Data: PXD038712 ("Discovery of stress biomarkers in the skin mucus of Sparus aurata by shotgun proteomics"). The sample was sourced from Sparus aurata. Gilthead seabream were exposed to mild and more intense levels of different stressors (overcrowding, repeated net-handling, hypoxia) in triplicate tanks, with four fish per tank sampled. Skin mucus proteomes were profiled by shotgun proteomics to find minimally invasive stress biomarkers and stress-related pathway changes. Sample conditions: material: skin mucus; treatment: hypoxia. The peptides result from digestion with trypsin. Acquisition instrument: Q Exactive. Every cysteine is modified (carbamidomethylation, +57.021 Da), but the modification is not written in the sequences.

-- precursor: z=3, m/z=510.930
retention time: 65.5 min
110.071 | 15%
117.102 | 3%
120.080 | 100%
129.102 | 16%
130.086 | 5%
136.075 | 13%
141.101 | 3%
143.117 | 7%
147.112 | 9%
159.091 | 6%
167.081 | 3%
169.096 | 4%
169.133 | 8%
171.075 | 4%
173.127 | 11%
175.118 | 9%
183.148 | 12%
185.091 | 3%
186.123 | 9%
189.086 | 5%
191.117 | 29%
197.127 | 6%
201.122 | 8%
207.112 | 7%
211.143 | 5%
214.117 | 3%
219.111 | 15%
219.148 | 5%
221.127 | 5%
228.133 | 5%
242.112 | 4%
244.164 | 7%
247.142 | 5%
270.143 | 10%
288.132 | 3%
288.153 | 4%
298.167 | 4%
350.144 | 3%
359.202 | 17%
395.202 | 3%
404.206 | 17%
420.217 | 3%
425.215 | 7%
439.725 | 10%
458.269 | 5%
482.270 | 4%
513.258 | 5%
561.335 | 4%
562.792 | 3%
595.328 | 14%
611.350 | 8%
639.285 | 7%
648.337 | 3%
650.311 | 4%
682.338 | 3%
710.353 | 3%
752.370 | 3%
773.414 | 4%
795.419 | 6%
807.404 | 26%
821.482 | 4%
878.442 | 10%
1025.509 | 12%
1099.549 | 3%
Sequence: FASTVFAPDHVPSR
Conf.: very high
Bond coverage: 10 of 13; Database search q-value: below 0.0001; Protein match: Ecm29 proteasome adaptor and scaffold (ECPAS, A0A671YEI5); Taxon: Sparus aurata; Order not fixed by the main ion series: F1-A2, S3-T4, P12-S13
What each peak is:
110.071 | 15% = imm H
117.102 | 3% = n/a
120.080 | 100% = imm F
129.102 | 16% = n/a
130.086 | 5% = n/a
136.075 | 13% = n/a
141.101 | 3% = internal AP-CO
143.117 | 7% = n/a
147.112 | 9% = n/a
159.091 | 6% = n/a
167.081 | 3% = internal PS-H2O
169.096 | 4% = internal AP
169.133 | 8% = internal VP-CO
171.075 | 4% = internal ST-H2O
173.127 | 11% = internal TV-CO
175.118 | 9% = y1
183.148 | 12% = n/a
185.091 | 3% = internal PS
186.123 | 9% = n/a
189.086 | 5% = internal ST
191.117 | 29% = a2
197.127 | 6% = internal VP
201.122 | 8% = internal TV
207.112 | 7% = n/a
211.143 | 5% = n/a
214.117 | 3% = n/a
219.111 | 15% = b2
219.148 | 5% = internal VF-CO
221.127 | 5% = y4-NH3++
228.133 | 5% = n/a
242.112 | 4% = n/a
244.164 | 7% = n/a
247.142 | 5% = internal VF
270.143 | 10% = internal STV-H2O
288.132 | 3% = b3-H2O
288.153 | 4% = internal STV
298.167 | 4% = y5++
350.144 | 3% = internal PDH
359.202 | 17% = y3
395.202 | 3% = y7-H2O++
404.206 | 17% = y7++
420.217 | 3% = n/a
425.215 | 7% = n/a
439.725 | 10% = y8++
458.269 | 5% = y4
482.270 | 4% = n/a
513.258 | 5% = y9++
561.335 | 4% = n/a
562.792 | 3% = y10++
595.328 | 14% = y5
611.350 | 8% = n/a
639.285 | 7% = n/a
648.337 | 3% = n/a
650.311 | 4% = n/a
682.338 | 3% = n/a
710.353 | 3% = y6
752.370 | 3% = n/a
773.414 | 4% = n/a
795.419 | 6% = n/a
807.404 | 26% = y7
821.482 | 4% = n/a
878.442 | 10% = y8
1025.509 | 12% = y9
1099.549 | 3% = n/a